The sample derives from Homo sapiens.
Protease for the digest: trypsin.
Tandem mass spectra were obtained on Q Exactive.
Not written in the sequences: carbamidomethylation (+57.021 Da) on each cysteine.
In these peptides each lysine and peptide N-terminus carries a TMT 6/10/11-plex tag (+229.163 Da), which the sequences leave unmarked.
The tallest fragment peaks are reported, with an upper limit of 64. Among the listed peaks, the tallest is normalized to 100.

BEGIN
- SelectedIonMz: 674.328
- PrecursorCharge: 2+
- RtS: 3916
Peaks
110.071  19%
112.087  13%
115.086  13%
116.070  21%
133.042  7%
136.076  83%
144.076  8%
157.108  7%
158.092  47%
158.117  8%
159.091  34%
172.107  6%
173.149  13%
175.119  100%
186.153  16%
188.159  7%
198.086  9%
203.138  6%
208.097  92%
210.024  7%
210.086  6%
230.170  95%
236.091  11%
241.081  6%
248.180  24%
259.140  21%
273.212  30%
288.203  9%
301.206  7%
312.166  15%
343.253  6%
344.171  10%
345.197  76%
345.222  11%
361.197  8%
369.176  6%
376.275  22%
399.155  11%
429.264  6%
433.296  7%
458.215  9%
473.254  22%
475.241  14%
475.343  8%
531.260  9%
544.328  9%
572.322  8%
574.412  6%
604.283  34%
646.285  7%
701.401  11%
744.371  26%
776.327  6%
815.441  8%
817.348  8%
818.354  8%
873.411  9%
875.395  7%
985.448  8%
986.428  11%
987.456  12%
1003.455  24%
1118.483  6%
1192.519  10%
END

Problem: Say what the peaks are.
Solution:
y1 +R: 175.119
y2 +W: 361.197
y3 +N: 475.241
y4 +E: 604.283
y6 +GD: 776.327
y7 +V: 875.395
y8 +Q: 1003.455
b1 +N[+0.9840]: 345.197
b2 +Q: 473.254
b3 +V: 572.322
b5 +GD: 744.371
b6 +E: 873.411
b7 +N: 987.456
y1-H2O: 157.108
y1-NH3: 158.092
y2-NH3: 344.171
y3-NH3: 458.215
y8-H2O: 985.448
y8-NH3: 986.428
a3: 544.328
imm R-NH3: 112.087
imm W: 159.091
cleaved tag: 230.170

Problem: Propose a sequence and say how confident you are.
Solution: N[+0.9840]QVGDENWR (99%)

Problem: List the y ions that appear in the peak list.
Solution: y1, y2, y3, y4, y6, y7 and y8.